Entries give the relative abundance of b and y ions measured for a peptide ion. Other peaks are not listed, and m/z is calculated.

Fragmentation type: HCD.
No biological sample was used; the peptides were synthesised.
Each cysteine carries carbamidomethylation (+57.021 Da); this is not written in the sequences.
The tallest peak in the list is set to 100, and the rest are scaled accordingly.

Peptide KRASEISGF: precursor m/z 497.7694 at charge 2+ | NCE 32
166.086 100 [y1];
223.108 70 [y2];
285.203 2 [b2];
286.661 3 [b5++];
310.140 22 [y3];
343.203 8 [b6++];
386.719 13 [b7++];
415.230 19 [b8++];
423.224 2 [y4];
443.272 3 [b4];
572.315 60 [b5];
685.399 64 [b6];
772.431 37 [b7];
829.453 43 [b8];
866.437 9 [y8]

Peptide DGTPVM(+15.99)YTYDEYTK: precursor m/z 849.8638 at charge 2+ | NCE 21
147.113 2 [y1];
248.160 4 [y2];
274.103 5 [b3];
411.224 3 [y3];
470.225 5 [b5];
540.266 3 [y4];
617.260 4 [b6];
655.293 2 [y5];
713.316 100 [y11++];
763.840 8 [y12++];
780.323 3 [b7];
792.350 2 [y13++];
818.357 12 [y6];
881.371 1 [b8];
919.404 8 [y7];
1082.468 11 [y8];
1159.461 1 [b10];
1229.503 11 [y9];
1288.504 1 [b11];
1328.572 3 [y10];
1425.624 5 [y11]

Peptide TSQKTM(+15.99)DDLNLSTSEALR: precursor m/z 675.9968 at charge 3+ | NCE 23
175.119 2 [y1];
189.087 4 [b2];
359.240 3 [y3];
438.743 2 [y8++];
462.192 7 [b8++];
488.283 6 [y4];
495.764 3 [y9++];
518.734 7 [b9++];
575.315 13 [y5];
575.756 31 [b10++];
632.298 29 [b11++];
675.814 100 [b12++];
763.394 56 [y7];
834.375 2 [b15++];
855.422 2 [y15++];
876.479 15 [y8];
919.452 3 [y16++];
923.378 6 [b8];
990.521 10 [y9];
1036.462 7 [b9];
1150.505 8 [b10]

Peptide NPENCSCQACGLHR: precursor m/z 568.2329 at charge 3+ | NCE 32
156.593 4 [y2++];
175.119 26 [y1];
212.103 11 [b2];
213.135 2 [y3++];
241.645 6 [y4++];
312.178 26 [y2];
321.661 24 [y5++];
341.146 13 [b3];
357.179 16 [y6++];
421.208 5 [y7++];
425.262 7 [y3];
455.188 6 [b4];
482.283 63 [y4];
501.224 30 [y8++];
544.740 24 [y9++];
615.219 8 [b5];
624.755 17 [y10++];
642.314 100 [y5];
681.777 26 [y11++];
702.251 10 [b6];
713.351 76 [y6];
746.298 12 [y12++];
794.824 8 [y13++];
841.410 23 [y7];
862.282 3 [b7];
990.340 4 [b8];
1001.440 8 [y8];
1061.378 1 [b9];
1088.472 9 [y9]

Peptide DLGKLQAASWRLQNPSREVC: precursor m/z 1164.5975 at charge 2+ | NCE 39
179.048 31 [y1];
229.118 28 [b2];
286.140 8 [b3];
414.235 14 [b4];
527.319 42 [b5];
655.377 11 [b6];
747.345 44 [y6];
861.388 14 [y7];
901.442 8 [y15++];
961.521 17 [b17++];
1026.043 19 [b18++];
1075.577 14 [b19++];
1102.531 33 [y9];
1107.084 100 [y19++];
1226.664 14 [b11];
1467.807 17 [b13];
1581.850 17 [b14]

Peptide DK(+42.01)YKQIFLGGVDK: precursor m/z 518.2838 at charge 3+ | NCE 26
147.113 6 [y1];
262.140 13 [y2];
286.140 14 [b2];
294.671 8 [y6++];
353.182 9 [b5++];
361.208 2 [y3];
368.205 4 [y7++];
409.724 10 [b6++];
418.230 12 [y4];
449.203 10 [b3];
475.251 100 [y5];
483.258 13 [b7++];
539.800 3 [b8++];
552.824 4 [y10++];
577.298 14 [b4];
588.335 82 [y6];
634.356 19 [y11++];
705.357 46 [b5];
735.404 46 [y7];
818.441 54 [b6];
848.488 7 [y8];
965.509 29 [b7];
976.546 4 [y9]

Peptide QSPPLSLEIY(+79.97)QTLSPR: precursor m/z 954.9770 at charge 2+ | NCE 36
175.119 16 [y1];
216.098 4 [b2];
272.172 36 [y2];
313.151 4 [b3];
359.204 34 [y3];
472.288 12 [y4];
573.336 6 [y5];
701.394 6 [y6];
798.905 5 [y13++];
847.432 100 [y14++];
944.424 30 [y7];
1057.508 32 [y8];
1186.550 18 [y9];
1299.634 32 [y10];
1386.667 48 [y11];
1499.750 13 [y12];
1596.803 18 [y13]

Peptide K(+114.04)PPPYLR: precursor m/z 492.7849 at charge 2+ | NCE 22
175.119 4 [y1];
323.190 16 [y5++];
340.198 56 [b2];
371.716 15 [y6++];
437.251 4 [b3];
548.319 8 [y4];
645.372 100 [y5];
697.367 1 [b5];
742.425 30 [y6];
810.451 4 [b6]